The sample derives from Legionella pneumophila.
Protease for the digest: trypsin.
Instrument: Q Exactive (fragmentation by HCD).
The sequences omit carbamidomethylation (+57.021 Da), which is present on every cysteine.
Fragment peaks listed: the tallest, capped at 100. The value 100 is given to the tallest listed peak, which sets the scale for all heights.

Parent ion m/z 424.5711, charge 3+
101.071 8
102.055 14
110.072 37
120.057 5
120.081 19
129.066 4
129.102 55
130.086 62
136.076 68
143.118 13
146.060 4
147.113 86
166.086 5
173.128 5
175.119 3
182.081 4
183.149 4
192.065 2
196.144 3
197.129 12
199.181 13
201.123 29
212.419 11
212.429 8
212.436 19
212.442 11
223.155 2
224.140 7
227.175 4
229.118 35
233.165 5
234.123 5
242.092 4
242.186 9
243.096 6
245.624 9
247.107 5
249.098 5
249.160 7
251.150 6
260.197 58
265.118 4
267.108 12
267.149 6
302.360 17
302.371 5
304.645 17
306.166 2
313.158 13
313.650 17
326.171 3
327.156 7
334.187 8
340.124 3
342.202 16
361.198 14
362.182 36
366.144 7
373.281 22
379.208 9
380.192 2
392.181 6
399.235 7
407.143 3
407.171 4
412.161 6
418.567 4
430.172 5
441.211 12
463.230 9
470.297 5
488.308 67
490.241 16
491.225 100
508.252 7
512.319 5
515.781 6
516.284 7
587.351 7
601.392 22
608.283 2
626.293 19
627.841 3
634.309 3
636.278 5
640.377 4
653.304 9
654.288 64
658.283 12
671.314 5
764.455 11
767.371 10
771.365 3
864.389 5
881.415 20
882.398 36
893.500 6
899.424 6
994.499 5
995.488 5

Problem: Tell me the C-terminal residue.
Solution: That is lysine (K).

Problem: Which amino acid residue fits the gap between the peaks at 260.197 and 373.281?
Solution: The interval measures 113.084 and matches leucine or isoleucine (L/I), residue mass 113.084.

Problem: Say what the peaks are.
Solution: 147.113 [y1 +K] | 260.197 [y2 +I] | 373.281 [y3 +I] | 488.308 [y4 +D] | 601.392 [y5 +L] | 764.455 [y6 +Y] | 893.500 [y7 +E] | 515.781 [y8^2+ +H] | 379.208 [b3 +QIH] | 508.252 [b4 +E] | 671.314 [b5 +Y] | 899.424 [b7 +LD] | 129.102 [y1-18] | 130.086 [y1-17] | 242.186 [y2-18] | 470.297 [y4-18] | 224.140 [b2-18] | 361.198 [b3-18] | 362.182 [b3-17] | 490.241 [b4-18] | 491.225 [b4-17] | 245.624 [b4-18^2+] | 653.304 [b5-18] | 654.288 [b5-17] | 327.156 [b5-18^2+] | 767.371 [b6-17] | 881.415 [b7-18] | 882.398 [b7-17] | 441.211 [b7-18^2+] | 994.499 [b8-18] | 995.488 [b8-17] | 101.071 [a1] | 418.567 [parent-18^3+] | 199.181 [II-28 internal] | 201.123 [LD-28 internal] | 223.155 [IH-28 internal] | 227.175 [II internal] | 229.118 [LD internal] | 249.098 [HE-18 internal] | 251.150 [IH internal] | 267.108 [HE internal] | 342.202 [LDI internal] | 380.192 [IHE internal] | 392.181 [YLD internal] | 412.161 [HEY-18 internal] | 430.172 [HEY internal] | 102.055 [Imm-E] | 110.072 [Imm-H] | 136.076 [Imm-Y] | 516.284 [y8^2+ 13C]

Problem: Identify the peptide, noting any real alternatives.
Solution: {"QIHEYLDIIK": "99%"}